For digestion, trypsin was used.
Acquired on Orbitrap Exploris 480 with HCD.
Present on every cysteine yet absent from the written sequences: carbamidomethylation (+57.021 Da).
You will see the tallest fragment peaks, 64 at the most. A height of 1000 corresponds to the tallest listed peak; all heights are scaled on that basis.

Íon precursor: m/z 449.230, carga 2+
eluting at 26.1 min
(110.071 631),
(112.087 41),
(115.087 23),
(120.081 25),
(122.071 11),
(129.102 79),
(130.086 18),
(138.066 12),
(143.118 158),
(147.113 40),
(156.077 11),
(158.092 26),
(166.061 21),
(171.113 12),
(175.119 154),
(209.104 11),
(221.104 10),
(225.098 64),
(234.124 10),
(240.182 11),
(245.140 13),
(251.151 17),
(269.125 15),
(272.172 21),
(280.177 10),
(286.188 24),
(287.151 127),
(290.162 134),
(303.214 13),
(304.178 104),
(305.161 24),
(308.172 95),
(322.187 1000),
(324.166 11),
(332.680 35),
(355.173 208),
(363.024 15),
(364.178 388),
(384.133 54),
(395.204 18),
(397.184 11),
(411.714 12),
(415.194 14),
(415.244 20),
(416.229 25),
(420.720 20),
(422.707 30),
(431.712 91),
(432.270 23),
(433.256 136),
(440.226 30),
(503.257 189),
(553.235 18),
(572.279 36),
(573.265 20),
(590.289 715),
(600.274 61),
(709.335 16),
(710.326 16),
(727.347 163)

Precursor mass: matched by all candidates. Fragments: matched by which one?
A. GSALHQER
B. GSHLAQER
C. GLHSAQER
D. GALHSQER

C (GLHSAQER).

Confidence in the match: very high, 99%
Assigned peaks:
mz,ion
590.29,y_5
110.07,imm(H)
364.18,y_6^2
355.17,y_6-H2O^2
503.26,y_4
727.35,y_6
143.12,a_2
175.12,y_1
290.16,b_3-H2O
308.17,b_3
225.10,HS internal
112.09,imm(R-NH3)
572.28,y_5-H2O
440.23,p-H2O^2
158.09,y_1-NH3
420.72,y_7^2
573.27,y_5-NH3
395.20,b_4
251.15,LH internal
709.34,y_6-H2O
710.33,y_6-NH3
415.19,y_3-NH3
171.11,b_2
411.71,y_7-H2O^2
280.18,a_3